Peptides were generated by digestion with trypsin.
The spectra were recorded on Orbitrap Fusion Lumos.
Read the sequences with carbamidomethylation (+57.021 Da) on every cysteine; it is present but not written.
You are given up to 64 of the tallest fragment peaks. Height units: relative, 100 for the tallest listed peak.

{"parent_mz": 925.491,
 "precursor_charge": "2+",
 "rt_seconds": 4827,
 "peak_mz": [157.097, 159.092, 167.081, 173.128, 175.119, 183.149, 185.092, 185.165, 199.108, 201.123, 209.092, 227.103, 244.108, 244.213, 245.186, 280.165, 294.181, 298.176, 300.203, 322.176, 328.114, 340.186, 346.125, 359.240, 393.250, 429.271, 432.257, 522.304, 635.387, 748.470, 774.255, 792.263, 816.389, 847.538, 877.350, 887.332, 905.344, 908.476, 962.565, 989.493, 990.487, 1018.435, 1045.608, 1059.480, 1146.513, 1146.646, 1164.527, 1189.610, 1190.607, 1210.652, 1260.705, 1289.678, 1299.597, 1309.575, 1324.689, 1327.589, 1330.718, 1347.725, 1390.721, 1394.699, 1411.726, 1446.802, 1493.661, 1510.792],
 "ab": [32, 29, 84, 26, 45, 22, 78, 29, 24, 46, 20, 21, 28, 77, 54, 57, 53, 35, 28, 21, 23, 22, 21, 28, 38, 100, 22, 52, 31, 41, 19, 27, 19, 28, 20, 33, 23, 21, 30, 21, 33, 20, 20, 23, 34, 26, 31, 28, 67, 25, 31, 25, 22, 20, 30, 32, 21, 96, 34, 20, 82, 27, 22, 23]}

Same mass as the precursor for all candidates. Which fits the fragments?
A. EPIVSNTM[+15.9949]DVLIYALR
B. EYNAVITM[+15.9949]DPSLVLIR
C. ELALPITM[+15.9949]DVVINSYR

Option: A; peptide: EPIVSNTM[+15.9949]DVLIYALR. Match counts for b and y ions: 13 for A, 1 for B and 1 for C.

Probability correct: 99%
Annotated peaks:
175.119	y1
199.108	a2
209.092	b2-H2O
227.103	b2
322.176	b3-H2O
340.186	b3
359.240	y3
522.304	y4
635.387	y5
748.470	y6
847.538	y7
962.565	y8
1045.608	y9-CH4SO
1146.646	y10-CH4SO
1210.652	y10
1324.689	y11
1347.725	y12-CH4SO
1394.699	y12-NH3
1411.726	y12
1446.802	y13-CH4SO
1510.792	y13